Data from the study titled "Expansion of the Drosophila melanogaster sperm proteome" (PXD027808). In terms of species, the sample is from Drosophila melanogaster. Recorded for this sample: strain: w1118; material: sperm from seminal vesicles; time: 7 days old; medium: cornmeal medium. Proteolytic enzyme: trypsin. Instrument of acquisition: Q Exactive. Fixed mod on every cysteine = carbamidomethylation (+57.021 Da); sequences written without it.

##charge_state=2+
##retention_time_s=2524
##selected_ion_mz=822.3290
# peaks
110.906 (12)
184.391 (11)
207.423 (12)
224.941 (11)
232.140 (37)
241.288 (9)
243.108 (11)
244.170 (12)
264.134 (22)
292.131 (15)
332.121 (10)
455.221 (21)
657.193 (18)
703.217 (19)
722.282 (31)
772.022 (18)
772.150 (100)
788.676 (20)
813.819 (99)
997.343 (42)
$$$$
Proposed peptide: QYGANLCDTNCDGR, 0.90
PTMs: only the fixed ones
Chemical formula: C63H98N22O26S2
Calculated monoisotopic mass: 1642.6464 Da
Precursor error: -1.8 ppm
Matched intensity: 50%
Bond coverage: 4 of 13
Protein match: asparaginase (Dmel\CG8526, Q9VH61)
Position in protein: 425-438
Taxon: Drosophila melanogaster
Precursor neutral mass: 1642.643 Da
Order taken from the database: Q1-Y2, G3-L6, C7-D8, T9-D12, G13-R14
Ion assignments: 813.819 [precursor-NH3++], 997.343 [y_8], 232.140 [y_2], 722.282 [y_6], 264.134 [a_2], 292.131 [b_2], 243.108 [GAN internal], 332.121 [b_3-NH3]